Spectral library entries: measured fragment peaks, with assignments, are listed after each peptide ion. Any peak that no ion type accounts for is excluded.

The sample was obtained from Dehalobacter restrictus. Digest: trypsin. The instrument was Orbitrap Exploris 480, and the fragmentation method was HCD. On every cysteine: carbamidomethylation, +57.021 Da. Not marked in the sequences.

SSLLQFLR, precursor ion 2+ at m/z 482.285
mz:120.081 int:16 imm F
mz:147.076 int:24 a2
mz:173.128 int:12 internal-SL-CO
mz:175.071 int:19 b2
mz:175.119 int:29 y1
mz:199.181 int:18 internal-LL-CO
mz:201.123 int:6 internal-SL
mz:227.175 int:6 internal-LL
mz:242.150 int:10 internal-LQ
mz:270.145 int:42 b3-H2O
mz:271.177 int:5 y2-NH3
mz:288.156 int:12 b3
mz:288.203 int:9 y2
mz:389.218 int:6 internal-LQF
mz:435.271 int:37 y3
mz:545.319 int:7 y4-H2O
mz:546.301 int:15 y4-NH3
mz:563.329 int:93 y4
mz:676.413 int:100 y5
mz:789.497 int:39 y6
mz:876.531 int:7 y7
Estimated confidence: 0.99